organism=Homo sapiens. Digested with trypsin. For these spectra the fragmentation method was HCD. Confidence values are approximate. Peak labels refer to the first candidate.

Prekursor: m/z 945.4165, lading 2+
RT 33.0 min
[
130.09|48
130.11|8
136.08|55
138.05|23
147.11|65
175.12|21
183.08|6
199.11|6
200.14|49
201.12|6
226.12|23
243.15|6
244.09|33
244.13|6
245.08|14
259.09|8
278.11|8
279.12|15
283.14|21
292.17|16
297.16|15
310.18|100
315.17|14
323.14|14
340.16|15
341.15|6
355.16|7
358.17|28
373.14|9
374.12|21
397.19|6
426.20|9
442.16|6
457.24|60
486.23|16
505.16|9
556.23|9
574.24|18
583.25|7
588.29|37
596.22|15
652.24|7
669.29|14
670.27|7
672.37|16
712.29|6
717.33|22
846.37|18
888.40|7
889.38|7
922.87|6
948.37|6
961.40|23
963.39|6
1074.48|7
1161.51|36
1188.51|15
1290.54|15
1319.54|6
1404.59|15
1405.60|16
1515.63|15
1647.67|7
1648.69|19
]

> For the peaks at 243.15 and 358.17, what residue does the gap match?
The match is aspartate (D): gap 115.02, residue mass 115.03.

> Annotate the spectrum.
ion	m/z
y(1)	147.11
y(2)	310.18
y(3)	457.24
y(4)	588.29
y(5)	717.33
y(6)	846.37
y(7)	961.40
y(8)	1074.48
y(9)	1161.51
y(10)	1290.54
y(11)	1404.59
y(13)	1647.67
y(14)^2+	888.40
b(2)	243.15
b(3)	358.17
b(4)	486.23
y(1)-NH3	130.09
y(2)-H2O	292.17
y(12)-NH3	1515.63
b(2)-NH3	226.12
b(3)-H2O	340.16
b(3)-NH3	341.15
b(5)-NH3	583.25
b(6)-NH3	712.29
internal SL	201.12
internal DQ	244.09
internal KD	244.13
internal DE	245.08
internal EE	259.09
internal MF	279.12
internal DEE	374.12
internal DEEM	505.16
Y immonium	136.08
y(11) iso1	1405.60

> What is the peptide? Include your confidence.
[Carbamyl]-AKDQNESLDEEMFYK (firm)